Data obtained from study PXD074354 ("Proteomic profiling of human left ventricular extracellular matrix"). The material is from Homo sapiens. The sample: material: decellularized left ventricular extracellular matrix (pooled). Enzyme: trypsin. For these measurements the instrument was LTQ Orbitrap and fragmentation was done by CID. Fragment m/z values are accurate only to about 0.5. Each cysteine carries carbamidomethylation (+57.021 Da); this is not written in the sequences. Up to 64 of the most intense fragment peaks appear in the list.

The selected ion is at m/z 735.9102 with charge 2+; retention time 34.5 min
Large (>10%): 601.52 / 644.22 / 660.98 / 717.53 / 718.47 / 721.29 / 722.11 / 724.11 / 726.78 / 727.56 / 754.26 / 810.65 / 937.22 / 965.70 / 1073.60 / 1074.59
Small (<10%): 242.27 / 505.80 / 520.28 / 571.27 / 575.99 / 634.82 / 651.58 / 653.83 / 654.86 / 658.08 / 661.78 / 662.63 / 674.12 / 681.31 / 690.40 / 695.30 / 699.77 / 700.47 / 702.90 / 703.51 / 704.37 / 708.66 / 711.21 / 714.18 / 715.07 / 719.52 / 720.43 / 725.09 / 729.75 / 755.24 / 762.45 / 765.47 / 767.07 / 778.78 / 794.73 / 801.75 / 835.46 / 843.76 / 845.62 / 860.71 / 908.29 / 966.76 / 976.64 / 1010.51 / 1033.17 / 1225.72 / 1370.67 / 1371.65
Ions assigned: y6 at 717.53, y9 +GSD at 976.64, y10 +P at 1073.60, y11++ +K at 601.52, y12++ +L at 658.08, b8 at 754.26, b12 at 1225.72, y6-NH3 at 700.47, a3 at 242.27, prec-H2O++ at 726.78, b8 iso1 at 755.24, y10 iso1 at 1074.59
Top hit: GVLKPGSDTLQEVK
P(correct): 99%
Mods: none | Error: -2.1 ppm | Matched intensity: 37% | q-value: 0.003 | Observed mass: 1469.806 Da | Peptide ends: one end was not made by the enzyme